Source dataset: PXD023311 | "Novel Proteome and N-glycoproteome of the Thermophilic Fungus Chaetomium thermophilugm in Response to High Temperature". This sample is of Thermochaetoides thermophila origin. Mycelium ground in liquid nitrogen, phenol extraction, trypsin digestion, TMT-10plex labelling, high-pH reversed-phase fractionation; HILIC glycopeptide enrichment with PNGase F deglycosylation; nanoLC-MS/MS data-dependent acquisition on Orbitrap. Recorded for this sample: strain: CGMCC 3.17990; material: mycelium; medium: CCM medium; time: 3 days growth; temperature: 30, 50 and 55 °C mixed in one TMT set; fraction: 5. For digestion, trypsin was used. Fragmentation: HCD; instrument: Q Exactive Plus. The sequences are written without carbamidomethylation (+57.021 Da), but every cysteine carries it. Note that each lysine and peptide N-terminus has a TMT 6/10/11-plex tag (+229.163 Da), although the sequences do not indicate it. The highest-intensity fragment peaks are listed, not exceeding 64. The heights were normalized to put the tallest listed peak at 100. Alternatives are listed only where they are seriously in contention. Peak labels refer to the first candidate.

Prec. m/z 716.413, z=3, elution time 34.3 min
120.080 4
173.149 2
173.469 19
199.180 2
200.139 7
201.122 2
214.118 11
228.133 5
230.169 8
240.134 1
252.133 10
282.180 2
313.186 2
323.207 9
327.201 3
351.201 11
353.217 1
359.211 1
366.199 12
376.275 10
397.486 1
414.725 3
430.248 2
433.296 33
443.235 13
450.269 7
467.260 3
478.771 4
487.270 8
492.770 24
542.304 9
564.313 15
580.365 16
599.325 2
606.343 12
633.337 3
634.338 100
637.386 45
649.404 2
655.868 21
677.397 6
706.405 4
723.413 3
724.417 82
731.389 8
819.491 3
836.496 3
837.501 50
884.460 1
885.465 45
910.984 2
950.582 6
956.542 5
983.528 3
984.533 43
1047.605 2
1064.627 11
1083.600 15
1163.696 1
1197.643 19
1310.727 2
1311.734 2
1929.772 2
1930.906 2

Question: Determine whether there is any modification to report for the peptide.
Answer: No modification to report.

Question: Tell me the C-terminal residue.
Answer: The residue is lysine (K).

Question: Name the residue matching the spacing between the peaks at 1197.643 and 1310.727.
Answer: Here the gap is 113.084, a match for leucine or isoleucine (L/I) with its residue mass of 113.084.

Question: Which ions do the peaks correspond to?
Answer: 376.275: y1, 433.296: y2, 580.365: y3, 637.386: y4, 724.417: y5, 837.501: y6, 950.582: y7, 1064.627: y8, 1163.696: y9, 359.211: b1, 430.248: b2, 487.270: b3, 634.338: b4, 731.389: b5, 885.465: b7, 984.533: b8, 1083.600: b9, 1197.643: b10, 1310.727: b11, 706.405: y5-H2O, 819.491: y6-H2O, 1047.605: y8-NH3, 606.343: a4, 956.542: a8, 200.139: internal-NI-CO, 201.122: internal-IS, 214.118: internal-VN, 228.133: internal-NI, 252.133: internal-PPG, 313.186: internal-VVN, 327.201: internal-VNI, 351.201: internal-PPGV, 353.217: internal-PGVV, 450.269: internal-PPGVV, 467.260: internal-PGVVN, 564.313: internal-PPGVVN, 120.080: imm F, 230.169: intact tag, 1311.734: b11 isotope

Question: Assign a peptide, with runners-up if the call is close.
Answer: EAGFPPGVVNIISGFGK [99%]

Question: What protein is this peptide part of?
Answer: aldehyde dehydrogenase (NAD(+)) (CTHT_0006570, G0RYG1, Chaetomium thermophilum), residues 300 to 316.